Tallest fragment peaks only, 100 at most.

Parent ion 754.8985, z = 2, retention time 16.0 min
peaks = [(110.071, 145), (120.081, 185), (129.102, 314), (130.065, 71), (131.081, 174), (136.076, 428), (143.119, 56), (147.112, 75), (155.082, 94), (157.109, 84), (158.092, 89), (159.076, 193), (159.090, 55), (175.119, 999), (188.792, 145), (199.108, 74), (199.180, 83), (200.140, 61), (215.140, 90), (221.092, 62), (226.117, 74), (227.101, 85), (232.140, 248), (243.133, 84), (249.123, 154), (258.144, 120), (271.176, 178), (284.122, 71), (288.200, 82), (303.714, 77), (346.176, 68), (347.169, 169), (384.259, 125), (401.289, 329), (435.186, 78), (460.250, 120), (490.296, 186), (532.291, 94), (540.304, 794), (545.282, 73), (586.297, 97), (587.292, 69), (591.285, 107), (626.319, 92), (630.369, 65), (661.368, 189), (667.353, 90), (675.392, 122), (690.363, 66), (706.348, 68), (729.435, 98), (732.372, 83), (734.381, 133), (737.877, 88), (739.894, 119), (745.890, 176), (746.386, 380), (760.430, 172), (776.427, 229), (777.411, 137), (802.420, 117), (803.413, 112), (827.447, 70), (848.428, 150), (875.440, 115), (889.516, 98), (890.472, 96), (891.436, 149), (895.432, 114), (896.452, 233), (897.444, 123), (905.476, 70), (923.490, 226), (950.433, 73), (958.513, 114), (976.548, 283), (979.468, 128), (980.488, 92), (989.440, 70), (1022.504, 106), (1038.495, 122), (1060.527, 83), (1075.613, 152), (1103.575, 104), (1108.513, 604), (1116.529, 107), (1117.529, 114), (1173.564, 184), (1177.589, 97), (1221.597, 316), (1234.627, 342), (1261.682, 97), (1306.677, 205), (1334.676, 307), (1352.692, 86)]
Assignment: SAVGDRYVMELLR
Chance of being right: 0.99
Close rivals: none in contention
PTMs: none | Formula: C65H109N19O20S | Share of listed intensity explained: 50% | Bonds covered: 10 of 12 | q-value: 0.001
Peak labels: 131.081 = a2 | 136.076 = imm. Y | 157.109 = y1-H2O | 158.092 = y1-NH3 | 159.076 = b2 | 175.119 = y1 | 215.140 = internal EL-CO | 243.133 = internal EL | 258.144 = b3 | 271.176 = y2-NH3 | 288.200 = y2 | 384.259 = y3-NH3 | 401.289 = y3 | 540.304 = y8++ | 586.297 = b6 | 626.319 = y10++ | 661.368 = y5 | 667.353 = y11-NH3++ | 745.890 = precursor-H2O++ | 746.386 = precursor-NH3++ | 760.430 = y6 | 848.428 = b8 | 905.476 = y7-H2O | 923.490 = y7 | 979.468 = b9 | 1108.513 = b10 | 1177.589 = y9-NH3 | 1221.597 = b11 | 1234.627 = y10-NH3 | 1306.677 = a12 | 1334.676 = b12

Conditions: Experimental condition: organism: unclassified Chromatiaceae bacterium; strain: isolate SS13; material: cells. Enzyme used for proteolysis: trypsin. Recorded on Q Exactive HF.